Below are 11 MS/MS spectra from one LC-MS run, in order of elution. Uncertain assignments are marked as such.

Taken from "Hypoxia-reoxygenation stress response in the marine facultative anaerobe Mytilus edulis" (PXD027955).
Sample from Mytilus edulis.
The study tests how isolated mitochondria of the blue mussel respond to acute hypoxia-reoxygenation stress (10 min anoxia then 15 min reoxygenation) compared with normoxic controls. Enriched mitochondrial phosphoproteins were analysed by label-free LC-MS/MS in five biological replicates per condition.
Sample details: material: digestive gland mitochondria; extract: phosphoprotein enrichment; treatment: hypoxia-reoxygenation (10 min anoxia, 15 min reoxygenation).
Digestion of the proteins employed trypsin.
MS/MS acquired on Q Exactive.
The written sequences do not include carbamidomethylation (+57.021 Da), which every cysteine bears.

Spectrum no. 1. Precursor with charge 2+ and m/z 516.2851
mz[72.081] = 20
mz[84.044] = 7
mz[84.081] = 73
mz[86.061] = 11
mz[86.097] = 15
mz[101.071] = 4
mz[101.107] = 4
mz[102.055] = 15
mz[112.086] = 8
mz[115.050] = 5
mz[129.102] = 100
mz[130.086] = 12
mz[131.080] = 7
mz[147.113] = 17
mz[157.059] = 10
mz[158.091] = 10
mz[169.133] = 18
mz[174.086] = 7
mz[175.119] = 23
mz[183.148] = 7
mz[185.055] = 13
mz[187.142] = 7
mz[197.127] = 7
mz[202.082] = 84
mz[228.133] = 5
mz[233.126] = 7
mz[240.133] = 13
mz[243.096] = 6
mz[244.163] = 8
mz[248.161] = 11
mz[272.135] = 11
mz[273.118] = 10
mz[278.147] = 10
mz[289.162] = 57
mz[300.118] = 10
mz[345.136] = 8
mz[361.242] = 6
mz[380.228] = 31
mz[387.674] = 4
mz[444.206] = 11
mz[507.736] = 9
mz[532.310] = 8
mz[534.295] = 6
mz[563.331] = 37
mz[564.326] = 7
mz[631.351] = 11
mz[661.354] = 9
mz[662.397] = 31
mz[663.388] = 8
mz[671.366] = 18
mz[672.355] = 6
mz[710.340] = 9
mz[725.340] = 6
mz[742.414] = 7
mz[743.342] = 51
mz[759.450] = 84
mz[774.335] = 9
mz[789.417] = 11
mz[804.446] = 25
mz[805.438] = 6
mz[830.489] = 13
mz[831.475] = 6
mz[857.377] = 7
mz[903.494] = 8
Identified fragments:
m/z 147.113: y1
m/z 244.163: y2
m/z 563.331: y4
m/z 662.397: y5
m/z 759.450: y6
m/z 380.228: y6++
m/z 830.489: y7
m/z 202.082: b2
m/z 273.118: b3
m/z 129.102: y1-H2O
m/z 130.086: y1-NH3
m/z 185.055: b2-NH3
m/z 174.086: a2
m/z 72.081: V immonium
m/z 84.081: K-NH3 immonium
m/z 101.107: K immonium
m/z 112.086: R-NH3 immonium
Proposed peptides: {"SNAPVYRPK": "99%"}
Modifications: none
Explained intensity: 51%

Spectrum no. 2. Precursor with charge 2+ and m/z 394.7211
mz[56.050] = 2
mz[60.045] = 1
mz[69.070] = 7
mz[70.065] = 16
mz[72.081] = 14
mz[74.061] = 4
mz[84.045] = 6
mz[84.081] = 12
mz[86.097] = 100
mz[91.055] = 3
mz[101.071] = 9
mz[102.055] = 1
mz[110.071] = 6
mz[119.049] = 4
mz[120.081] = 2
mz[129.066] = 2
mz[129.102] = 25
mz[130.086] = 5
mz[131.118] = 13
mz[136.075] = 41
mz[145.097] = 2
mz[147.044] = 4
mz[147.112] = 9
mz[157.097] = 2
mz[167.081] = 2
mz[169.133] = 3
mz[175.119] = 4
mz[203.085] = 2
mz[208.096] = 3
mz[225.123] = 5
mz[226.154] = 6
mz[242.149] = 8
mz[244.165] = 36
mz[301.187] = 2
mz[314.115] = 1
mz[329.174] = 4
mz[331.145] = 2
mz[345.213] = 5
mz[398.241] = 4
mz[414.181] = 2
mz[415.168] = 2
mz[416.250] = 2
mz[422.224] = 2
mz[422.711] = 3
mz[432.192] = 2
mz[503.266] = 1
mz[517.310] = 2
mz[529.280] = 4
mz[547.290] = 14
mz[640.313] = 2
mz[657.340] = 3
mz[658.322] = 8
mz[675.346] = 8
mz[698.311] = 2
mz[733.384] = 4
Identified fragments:
m/z 147.112: y1
m/z 244.165: y2
m/z 345.213: y3
m/z 416.250: y4
m/z 547.290: y5
m/z 675.346: y6
m/z 242.149: b2
m/z 129.102: y1-H2O
m/z 130.086: y1-NH3
m/z 226.154: y2-H2O
m/z 398.241: y4-H2O
m/z 529.280: y5-H2O
m/z 657.340: y6-H2O
m/z 658.322: y6-NH3
m/z 329.174: y6-H2O++
m/z 225.123: b2-NH3
m/z 203.085: internal MA
m/z 331.145: internal QMA
m/z 432.192: internal QMAT
m/z 70.065: P immonium
m/z 74.061: T immonium
m/z 84.045: Q-NH3 immonium
m/z 84.081: K-NH3 immonium
m/z 86.097: L/I immonium
m/z 101.071: Q immonium
Proposed peptides: {"IQMATPK": "99%"}
Modifications: none
Explained intensity: 68%

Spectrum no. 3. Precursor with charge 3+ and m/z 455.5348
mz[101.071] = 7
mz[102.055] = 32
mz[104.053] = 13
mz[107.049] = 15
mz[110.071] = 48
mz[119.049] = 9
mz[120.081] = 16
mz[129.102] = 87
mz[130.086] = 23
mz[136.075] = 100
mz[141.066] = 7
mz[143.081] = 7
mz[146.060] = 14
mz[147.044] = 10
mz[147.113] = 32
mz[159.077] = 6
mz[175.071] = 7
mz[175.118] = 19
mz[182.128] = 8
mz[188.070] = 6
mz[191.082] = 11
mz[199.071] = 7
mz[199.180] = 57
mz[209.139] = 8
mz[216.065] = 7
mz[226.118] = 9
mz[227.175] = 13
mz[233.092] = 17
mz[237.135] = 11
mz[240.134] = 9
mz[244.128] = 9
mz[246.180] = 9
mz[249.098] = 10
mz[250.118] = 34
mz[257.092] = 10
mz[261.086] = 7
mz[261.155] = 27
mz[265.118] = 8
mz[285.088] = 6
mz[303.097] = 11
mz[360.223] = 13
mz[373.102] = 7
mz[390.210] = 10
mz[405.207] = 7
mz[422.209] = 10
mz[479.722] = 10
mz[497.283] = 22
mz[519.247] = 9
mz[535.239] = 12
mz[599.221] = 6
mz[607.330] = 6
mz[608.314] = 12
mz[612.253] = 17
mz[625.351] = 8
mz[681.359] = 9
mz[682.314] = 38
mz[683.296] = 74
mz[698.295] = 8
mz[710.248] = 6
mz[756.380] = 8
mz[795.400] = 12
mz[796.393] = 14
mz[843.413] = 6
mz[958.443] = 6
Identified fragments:
m/z 147.113: y1
m/z 261.155: y2
m/z 360.223: y3
m/z 497.283: y4
m/z 756.380: y6
m/z 843.413: y7
m/z 422.209: y7++
m/z 958.443: y8
m/z 479.722: y8++
m/z 129.102: y1-H2O
m/z 130.086: y1-NH3
m/z 244.128: y2-NH3
m/z 608.314: y5-NH3
m/z 535.239: y9-H2O++
m/z 261.086: b2-NH3
m/z 250.118: a2
m/z 101.071: Q immonium
m/z 102.055: E immonium
m/z 104.053: M immonium
m/z 110.071: H immonium
m/z 136.075: Y immonium
Proposed peptides: {"NYEDSMQHVNK": "99%"}
Modifications: none
Explained intensity: 48%

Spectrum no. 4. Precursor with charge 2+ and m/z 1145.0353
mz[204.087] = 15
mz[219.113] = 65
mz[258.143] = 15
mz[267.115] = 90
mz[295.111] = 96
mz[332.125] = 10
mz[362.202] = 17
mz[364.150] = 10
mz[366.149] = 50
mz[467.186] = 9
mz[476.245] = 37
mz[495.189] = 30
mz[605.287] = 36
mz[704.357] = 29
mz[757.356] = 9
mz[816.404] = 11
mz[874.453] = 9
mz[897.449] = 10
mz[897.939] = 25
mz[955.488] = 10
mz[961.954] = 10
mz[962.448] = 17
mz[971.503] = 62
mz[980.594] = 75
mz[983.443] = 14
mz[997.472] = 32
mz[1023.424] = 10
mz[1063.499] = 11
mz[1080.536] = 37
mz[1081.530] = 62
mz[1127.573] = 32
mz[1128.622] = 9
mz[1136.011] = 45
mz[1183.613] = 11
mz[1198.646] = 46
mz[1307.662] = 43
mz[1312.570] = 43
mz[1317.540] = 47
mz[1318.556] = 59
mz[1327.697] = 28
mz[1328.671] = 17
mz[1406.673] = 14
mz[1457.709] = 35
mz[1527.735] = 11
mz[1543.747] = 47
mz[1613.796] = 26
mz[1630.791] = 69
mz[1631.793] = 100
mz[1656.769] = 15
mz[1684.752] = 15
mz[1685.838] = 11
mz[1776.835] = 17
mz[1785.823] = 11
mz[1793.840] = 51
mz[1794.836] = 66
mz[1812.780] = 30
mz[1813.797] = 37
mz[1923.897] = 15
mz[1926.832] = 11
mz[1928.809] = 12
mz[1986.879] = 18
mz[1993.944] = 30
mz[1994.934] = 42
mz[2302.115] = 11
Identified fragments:
m/z 362.202: y3
m/z 476.245: y4
m/z 605.287: y5
m/z 704.357: y6
m/z 874.453: y8
m/z 971.503: y9
m/z 1198.646: y11
m/z 1327.697: y12
m/z 1543.747: y14
m/z 1630.791: y15
m/z 1793.840: y16
m/z 897.449: y16++
m/z 961.954: y17++
m/z 1993.944: y18
m/z 997.472: y18++
m/z 295.111: b2
m/z 366.149: b3
m/z 495.189: b4
m/z 1317.540: b11
m/z 1812.780: b16
m/z 1926.832: b17
m/z 258.143: y2-NH3
m/z 1613.796: y15-NH3
m/z 1776.835: y16-NH3
m/z 267.115: a2
m/z 1136.011: parent-NH3++
m/z 332.125: internal MAE
m/z 364.150: internal AEY
m/z 962.448: y17++ 13C
m/z 1631.793: y15 13C
m/z 1794.836: y16 13C
m/z 1813.797: b16 13C
m/z 1994.934: y18 13C
Proposed peptides: {"YMAEYSSEEARPGIVENSQK via the M+1 peak": "90%"}
Modifications: none
Explained intensity: 63%

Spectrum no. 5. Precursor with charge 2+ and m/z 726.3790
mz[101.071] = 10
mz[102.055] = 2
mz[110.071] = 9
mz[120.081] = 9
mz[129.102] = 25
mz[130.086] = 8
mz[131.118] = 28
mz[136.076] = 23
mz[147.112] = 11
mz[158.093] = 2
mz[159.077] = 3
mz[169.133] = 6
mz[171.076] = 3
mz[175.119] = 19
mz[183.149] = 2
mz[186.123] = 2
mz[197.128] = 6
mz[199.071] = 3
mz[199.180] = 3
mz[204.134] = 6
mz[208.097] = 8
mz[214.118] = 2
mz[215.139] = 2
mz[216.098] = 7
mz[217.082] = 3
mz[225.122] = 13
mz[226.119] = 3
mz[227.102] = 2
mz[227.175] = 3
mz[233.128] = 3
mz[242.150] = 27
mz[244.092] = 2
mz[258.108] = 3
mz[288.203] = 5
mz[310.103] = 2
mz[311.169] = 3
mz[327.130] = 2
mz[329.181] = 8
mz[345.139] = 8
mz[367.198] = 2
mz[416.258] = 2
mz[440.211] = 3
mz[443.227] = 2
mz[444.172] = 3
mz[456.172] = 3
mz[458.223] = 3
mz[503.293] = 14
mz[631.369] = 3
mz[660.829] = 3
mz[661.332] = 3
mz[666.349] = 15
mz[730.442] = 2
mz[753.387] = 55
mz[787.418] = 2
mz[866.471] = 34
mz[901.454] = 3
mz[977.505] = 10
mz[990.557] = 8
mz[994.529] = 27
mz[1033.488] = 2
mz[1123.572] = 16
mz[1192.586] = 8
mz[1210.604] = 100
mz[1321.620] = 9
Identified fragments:
m/z 175.119: y1
m/z 288.203: y2
m/z 416.258: y3
m/z 503.293: y4
m/z 666.349: y5
m/z 753.387: y6
m/z 866.471: y7
m/z 994.529: y8
m/z 1123.572: y9
m/z 1210.604: y10
m/z 242.150: b2
m/z 329.181: b3
m/z 458.223: b4
m/z 158.093: y1-NH3
m/z 977.505: y8-NH3
m/z 1192.586: y10-H2O
m/z 660.829: y11-H2O++
m/z 225.122: b2-NH3
m/z 311.169: b3-H2O
m/z 440.211: b4-H2O
m/z 199.071: internal SE-H2O
m/z 216.098: internal QS
m/z 217.082: internal SE
m/z 258.108: internal EQ
m/z 327.130: internal QSE-H2O
m/z 345.139: internal QSE
m/z 101.071: Q immonium
m/z 102.055: E immonium
m/z 136.076: Y immonium
m/z 661.332: y11-H2O++ 13C
Proposed peptides: {"LQSEQLSYSQIR": "99%"}
Modifications: none
Explained intensity: 70%

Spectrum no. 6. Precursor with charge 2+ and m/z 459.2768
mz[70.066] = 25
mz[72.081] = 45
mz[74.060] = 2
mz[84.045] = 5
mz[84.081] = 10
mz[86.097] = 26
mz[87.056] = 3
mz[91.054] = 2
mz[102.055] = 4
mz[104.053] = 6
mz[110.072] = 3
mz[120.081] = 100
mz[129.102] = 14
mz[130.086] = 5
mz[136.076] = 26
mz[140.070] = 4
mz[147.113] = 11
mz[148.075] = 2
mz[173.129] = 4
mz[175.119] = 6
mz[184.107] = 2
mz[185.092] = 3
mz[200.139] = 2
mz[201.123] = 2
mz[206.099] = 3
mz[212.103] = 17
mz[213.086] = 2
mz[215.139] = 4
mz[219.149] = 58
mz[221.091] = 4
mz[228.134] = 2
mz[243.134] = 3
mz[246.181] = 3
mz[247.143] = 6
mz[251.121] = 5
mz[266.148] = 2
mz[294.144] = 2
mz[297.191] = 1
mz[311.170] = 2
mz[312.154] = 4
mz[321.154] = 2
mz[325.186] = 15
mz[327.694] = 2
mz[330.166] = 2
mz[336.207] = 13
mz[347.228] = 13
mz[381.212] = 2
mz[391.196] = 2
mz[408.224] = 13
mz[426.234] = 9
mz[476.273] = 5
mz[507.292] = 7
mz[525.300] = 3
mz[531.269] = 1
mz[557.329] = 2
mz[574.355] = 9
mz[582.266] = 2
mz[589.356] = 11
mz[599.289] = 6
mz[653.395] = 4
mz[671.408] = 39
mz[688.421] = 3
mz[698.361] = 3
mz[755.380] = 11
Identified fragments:
m/z 147.113: y1
m/z 246.181: y2
m/z 347.228: y3
m/z 574.355: y5
m/z 671.408: y6
m/z 336.207: y6++
m/z 247.143: b2
m/z 129.102: y1-H2O
m/z 130.086: y1-NH3
m/z 557.329: y5-NH3
m/z 653.395: y6-H2O
m/z 327.694: y6-NH3++
m/z 219.149: a2
m/z 173.129: internal TV-CO
m/z 184.107: internal PN-CO
m/z 200.139: internal NL-CO
m/z 201.123: internal TV
m/z 212.103: internal PN
m/z 215.139: internal LT
m/z 228.134: internal NL
m/z 311.170: internal VPN
m/z 325.186: internal PNL
m/z 426.234: internal PNLT
m/z 525.300: internal PNLTV
m/z 70.066: P immonium
m/z 72.081: V immonium
m/z 74.060: T immonium
m/z 84.081: K-NH3 immonium
m/z 86.097: L/I immonium
m/z 87.056: N immonium
m/z 120.081: F immonium
Proposed peptides: {"FVPNLTVK": "95%"}
Modifications: none
Explained intensity: 74%

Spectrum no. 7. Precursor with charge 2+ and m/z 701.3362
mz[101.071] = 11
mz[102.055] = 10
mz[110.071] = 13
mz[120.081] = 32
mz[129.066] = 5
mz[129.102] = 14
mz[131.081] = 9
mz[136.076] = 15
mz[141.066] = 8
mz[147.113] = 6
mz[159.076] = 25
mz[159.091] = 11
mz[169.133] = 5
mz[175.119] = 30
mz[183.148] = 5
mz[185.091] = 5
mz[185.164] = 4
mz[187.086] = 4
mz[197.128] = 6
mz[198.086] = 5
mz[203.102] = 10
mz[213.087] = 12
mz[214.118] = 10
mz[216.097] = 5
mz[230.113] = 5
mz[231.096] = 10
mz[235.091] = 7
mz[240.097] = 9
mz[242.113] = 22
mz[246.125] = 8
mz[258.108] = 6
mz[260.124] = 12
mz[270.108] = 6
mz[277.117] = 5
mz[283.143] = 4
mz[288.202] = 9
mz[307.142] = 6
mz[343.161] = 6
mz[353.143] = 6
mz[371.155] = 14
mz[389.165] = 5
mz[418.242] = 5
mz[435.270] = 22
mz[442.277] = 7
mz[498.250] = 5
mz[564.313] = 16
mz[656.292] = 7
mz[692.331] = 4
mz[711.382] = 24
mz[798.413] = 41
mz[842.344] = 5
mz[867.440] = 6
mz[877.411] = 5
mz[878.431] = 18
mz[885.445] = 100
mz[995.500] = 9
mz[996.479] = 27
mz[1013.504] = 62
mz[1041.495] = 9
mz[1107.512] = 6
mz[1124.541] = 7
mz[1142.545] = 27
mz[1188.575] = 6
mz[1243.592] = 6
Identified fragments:
m/z 175.119: y1
m/z 288.202: y2
m/z 435.270: y3
m/z 564.313: y4
m/z 711.382: y5
m/z 798.413: y6
m/z 885.445: y7
m/z 1013.504: y8
m/z 1142.545: y9
m/z 1243.592: y10
m/z 159.076: b2
m/z 260.124: b3
m/z 389.165: b4
m/z 418.242: y3-NH3
m/z 867.440: y7-H2O
m/z 995.500: y8-H2O
m/z 996.479: y8-NH3
m/z 498.250: y8-H2O++
m/z 1124.541: y9-H2O
m/z 141.066: b2-H2O
m/z 242.113: b3-H2O
m/z 371.155: b4-H2O
m/z 131.081: a2
m/z 692.331: parent-H2O++
m/z 198.086: internal QS-H2O
m/z 203.102: internal TE-CO
m/z 213.087: internal TE-H2O
m/z 216.097: internal QS
m/z 230.113: internal EQ-CO
m/z 231.096: internal TE
m/z 240.097: internal EQ-H2O
m/z 258.108: internal EQ
m/z 277.117: internal FE
m/z 101.071: Q immonium
m/z 102.055: E immonium
m/z 120.081: F immonium
Proposed peptides: {"TGTEQSSFEFLR": "99%"}
Modifications: none
Explained intensity: 75%

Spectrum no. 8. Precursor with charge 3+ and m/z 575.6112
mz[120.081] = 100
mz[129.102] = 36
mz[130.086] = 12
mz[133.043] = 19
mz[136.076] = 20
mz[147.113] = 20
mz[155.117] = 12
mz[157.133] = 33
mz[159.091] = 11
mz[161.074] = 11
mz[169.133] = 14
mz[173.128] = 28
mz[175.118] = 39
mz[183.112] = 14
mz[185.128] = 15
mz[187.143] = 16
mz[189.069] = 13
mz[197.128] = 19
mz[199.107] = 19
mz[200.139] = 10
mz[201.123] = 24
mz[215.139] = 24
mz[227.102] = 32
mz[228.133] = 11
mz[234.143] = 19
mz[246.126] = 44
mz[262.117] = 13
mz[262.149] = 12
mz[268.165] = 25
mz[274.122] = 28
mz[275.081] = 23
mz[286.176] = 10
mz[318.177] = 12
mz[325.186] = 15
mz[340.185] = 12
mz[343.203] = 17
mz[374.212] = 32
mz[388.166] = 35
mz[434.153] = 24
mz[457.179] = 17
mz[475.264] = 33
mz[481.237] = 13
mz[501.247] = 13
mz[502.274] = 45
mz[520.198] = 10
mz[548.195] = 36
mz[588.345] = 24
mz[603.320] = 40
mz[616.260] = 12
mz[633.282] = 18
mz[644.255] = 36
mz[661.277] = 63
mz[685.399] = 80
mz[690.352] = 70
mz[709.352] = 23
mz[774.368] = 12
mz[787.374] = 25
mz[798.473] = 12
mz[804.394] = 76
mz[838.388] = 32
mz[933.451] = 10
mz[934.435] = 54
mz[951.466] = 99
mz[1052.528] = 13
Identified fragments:
m/z 175.118: y1
m/z 374.212: y3
m/z 502.274: y4
m/z 603.320: y5
m/z 690.352: y6
m/z 804.394: y7
m/z 951.466: y8
m/z 274.122: b2
m/z 434.153: b3
m/z 548.195: b4
m/z 661.277: b5
m/z 774.368: b6
m/z 787.374: y7-NH3
m/z 933.451: y8-H2O
m/z 934.435: y8-NH3
m/z 644.255: b5-NH3
m/z 133.043: a1
m/z 246.126: a2
m/z 520.198: a4
m/z 633.282: a5
m/z 200.139: internal NL-CO
m/z 228.133: internal NL
m/z 262.117: internal FN
m/z 275.081: internal CN
m/z 388.166: internal LCN
m/z 501.247: internal LCNL
m/z 120.081: F immonium
Proposed peptides: {"CLCNLIFNSTQAQR": "99%"}
Modifications: only the fixed ones
Explained intensity: 57%

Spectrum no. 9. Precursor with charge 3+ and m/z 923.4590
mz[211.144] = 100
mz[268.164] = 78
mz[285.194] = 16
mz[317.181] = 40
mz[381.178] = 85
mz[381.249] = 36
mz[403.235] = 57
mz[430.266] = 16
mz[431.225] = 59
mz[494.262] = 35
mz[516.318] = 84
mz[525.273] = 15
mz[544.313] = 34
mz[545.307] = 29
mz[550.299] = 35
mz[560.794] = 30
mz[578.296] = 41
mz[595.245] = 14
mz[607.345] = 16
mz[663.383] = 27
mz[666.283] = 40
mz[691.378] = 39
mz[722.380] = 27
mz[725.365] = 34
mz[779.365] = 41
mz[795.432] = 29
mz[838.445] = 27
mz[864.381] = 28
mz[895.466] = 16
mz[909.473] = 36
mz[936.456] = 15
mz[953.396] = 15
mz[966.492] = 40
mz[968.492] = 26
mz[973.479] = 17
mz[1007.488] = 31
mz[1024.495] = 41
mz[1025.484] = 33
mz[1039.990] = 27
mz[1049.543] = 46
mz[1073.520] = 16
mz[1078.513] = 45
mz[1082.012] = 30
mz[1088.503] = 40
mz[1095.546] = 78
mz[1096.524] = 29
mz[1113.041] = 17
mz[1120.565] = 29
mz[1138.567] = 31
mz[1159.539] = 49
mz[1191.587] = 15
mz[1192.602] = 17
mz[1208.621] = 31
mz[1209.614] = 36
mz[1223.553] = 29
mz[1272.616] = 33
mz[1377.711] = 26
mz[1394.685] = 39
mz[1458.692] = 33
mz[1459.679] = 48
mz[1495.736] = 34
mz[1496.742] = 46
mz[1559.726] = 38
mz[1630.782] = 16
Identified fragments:
m/z 381.178: y3
m/z 494.262: y4
m/z 607.345: y5
m/z 722.380: y6
m/z 973.479: y8
m/z 1088.503: y9
m/z 1159.539: y10
m/z 1272.616: y11
m/z 1458.692: y13
m/z 1559.726: y14
m/z 1630.782: y15
m/z 1113.041: y21++
m/z 211.144: b2
m/z 381.249: b4
m/z 544.313: b5
m/z 691.378: b6
m/z 838.445: b7
m/z 895.466: b8
m/z 966.492: b9
m/z 1209.614: b12
m/z 1496.742: b15
m/z 317.181: y3-CH4SO
m/z 430.266: y4-CH4SO
m/z 795.432: y7-CH4SO
m/z 909.473: y8-CH4SO
m/z 1095.546: y10-CH4SO
m/z 1208.621: y11-CH4SO
m/z 1394.685: y13-CH4SO
m/z 1495.736: y14-CH4SO
m/z 1049.543: b10-H2O
m/z 1120.565: b11-H2O
m/z 516.318: a5
m/z 663.383: a6
m/z 268.164: internal PLG
m/z 431.225: internal PLGY
m/z 578.296: internal PLGYF
m/z 725.365: internal PLGYFF
Proposed peptides: {"LPLGYFFGATAATGELADNHDIISM[Oxidation]K": "95%"}
Modifications: oxidation on M25
Explained intensity: 66%

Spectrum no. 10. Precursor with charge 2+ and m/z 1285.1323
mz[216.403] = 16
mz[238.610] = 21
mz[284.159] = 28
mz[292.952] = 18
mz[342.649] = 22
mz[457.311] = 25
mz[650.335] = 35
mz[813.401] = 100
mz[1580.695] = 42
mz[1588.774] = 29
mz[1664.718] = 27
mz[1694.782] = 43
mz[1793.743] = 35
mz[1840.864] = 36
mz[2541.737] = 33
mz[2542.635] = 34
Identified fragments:
m/z 650.335: y6
m/z 813.401: y7
m/z 1580.695: y14
m/z 1840.864: y16
m/z 284.159: b3-H2O
Proposed peptides: {"STLINSLFLSDLYSSDYPGPSHR": "60%"}

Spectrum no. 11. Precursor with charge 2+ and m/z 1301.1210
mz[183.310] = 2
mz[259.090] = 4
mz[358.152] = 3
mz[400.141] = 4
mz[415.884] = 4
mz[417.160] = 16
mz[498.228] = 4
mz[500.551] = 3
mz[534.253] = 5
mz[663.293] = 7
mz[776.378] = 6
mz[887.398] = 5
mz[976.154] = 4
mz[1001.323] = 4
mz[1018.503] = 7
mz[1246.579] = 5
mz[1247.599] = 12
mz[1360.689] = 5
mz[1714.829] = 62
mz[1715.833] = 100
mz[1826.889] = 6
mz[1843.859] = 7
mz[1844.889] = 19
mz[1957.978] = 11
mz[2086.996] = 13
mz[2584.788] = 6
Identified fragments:
m/z 534.253: y4
m/z 663.293: y5
m/z 776.378: y6
m/z 1018.503: y8
m/z 1714.829: y14
m/z 417.160: b4
m/z 887.398: b8
m/z 1715.833: y14 13C
Proposed peptides: {"TGEEVELEPEEILDELIEEETR": "90%"}
Modifications: none
Explained intensity: 64%